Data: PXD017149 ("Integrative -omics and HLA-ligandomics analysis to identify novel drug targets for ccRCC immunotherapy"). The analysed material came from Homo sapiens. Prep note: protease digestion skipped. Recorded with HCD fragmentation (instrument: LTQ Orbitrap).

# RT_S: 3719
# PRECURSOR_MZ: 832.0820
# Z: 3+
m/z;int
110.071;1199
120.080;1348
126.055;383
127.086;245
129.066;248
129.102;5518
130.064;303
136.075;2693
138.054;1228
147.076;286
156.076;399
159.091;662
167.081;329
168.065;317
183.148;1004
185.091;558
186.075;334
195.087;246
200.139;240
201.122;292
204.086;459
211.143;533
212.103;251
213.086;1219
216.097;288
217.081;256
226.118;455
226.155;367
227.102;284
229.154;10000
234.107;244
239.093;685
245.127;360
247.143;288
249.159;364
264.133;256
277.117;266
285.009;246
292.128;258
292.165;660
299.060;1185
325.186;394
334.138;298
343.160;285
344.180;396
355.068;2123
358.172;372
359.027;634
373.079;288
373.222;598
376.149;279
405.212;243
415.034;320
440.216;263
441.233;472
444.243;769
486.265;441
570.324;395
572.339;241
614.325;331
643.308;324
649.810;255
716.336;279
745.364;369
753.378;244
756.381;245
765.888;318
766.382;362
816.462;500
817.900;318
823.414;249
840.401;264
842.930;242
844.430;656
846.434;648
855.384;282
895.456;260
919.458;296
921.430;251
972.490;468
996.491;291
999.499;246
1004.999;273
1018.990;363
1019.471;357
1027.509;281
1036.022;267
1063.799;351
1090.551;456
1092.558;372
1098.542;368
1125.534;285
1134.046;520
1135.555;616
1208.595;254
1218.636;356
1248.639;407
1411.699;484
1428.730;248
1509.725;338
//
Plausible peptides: {"KNDKQMVQYIYKYTSYPDPI": "confident, 99%"}
Modified residues: none
Chemical formula: C115H172N26O34S
Calculated monoisotopic mass: 2493.2250 Da
Precursor error: -0.3 ppm
Cleavages seen: 12 of 19
From protein: Tumor necrosis factor ligand superfamily member 10 (TNFSF10, P50591)
Location: 201-220
Species: Homo sapiens
Precursor neutral mass: 2493.224 Da
Residues whose order the peaks leave open: K1-D3, K12-Y16, P19-I20
Fragment ions: y2 = 229.154; y3 = 344.180; y4 = 441.233; b3 = 358.172; b4 = 486.265; b5 = 614.325; b6 = 745.364; b7 = 844.430; b8 = 972.490; b9 = 1135.555; b10 = 1248.639; b11 = 1411.699; b16^2 = 1027.509; y2-H2O = 211.143; b2-NH3 = 226.118; b13-H2O^2 = 842.930; b16-NH3^2 = 1018.990; internal-YPD = 376.149; internal-QYI = 405.212; internal-YIY = 440.216; imm. Y = 136.075